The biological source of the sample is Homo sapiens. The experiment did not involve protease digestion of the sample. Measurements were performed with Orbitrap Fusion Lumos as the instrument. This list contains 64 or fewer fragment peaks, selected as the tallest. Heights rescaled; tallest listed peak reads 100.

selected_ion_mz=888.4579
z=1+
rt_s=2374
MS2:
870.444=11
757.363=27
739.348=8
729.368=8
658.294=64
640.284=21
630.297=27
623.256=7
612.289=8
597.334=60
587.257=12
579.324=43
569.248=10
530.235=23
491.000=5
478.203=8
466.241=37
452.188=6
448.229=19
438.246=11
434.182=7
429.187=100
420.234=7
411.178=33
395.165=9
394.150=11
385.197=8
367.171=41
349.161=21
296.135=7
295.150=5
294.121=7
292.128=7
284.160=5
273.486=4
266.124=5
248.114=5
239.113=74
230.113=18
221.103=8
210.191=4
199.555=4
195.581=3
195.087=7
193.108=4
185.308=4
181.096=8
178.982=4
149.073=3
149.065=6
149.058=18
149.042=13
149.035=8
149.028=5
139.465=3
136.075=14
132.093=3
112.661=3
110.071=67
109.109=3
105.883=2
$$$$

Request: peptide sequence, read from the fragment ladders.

The neutral mass calculated from the precursor m/z 888.4579 and charge 1+ is 887.451 Da.

b series, read from the N-terminus, starting from a proton (1.007):
b2 292.128: +291.121 = a gap consistent with Q + Y
b3 429.187: +137.059 = H
b4 530.235: +101.048 = T
b5 587.257: +57.022 = G
b6 658.294: +71.037 = A
b7 757.363: +99.069 = V
Last b -> MH+ - H2O (whole peptide): 113.08 = L/I

Sequence with mass gaps: [gap 291.121]HTGAVL. Leu and Ile weigh the same, so both are written L.

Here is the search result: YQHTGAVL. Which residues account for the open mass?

YQ accounts for the 291.121 gap (calc. 291.122).
Peptide mass: 887.450 Da (calculated).

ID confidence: 99%
Marked peaks: 597.334 y6, 292.128 b2, 429.187 b3, 530.235 b4, 587.257 b5, 658.294 b6, 757.363 b7, 579.324 y6-H2O, 569.248 b5-H2O, 640.284 b6-H2O, 739.348 b7-H2O, 630.297 a6, 729.368 a7, 870.444 parent-H2O, 221.103 int(HT-H2O), 230.113 int(TGA), 239.113 int(HT), 266.124 int(QH), 296.135 int(HTG), 349.161 int(QHT-H2O), 367.171 int(QHT), 110.071 imm H, 136.075 imm Y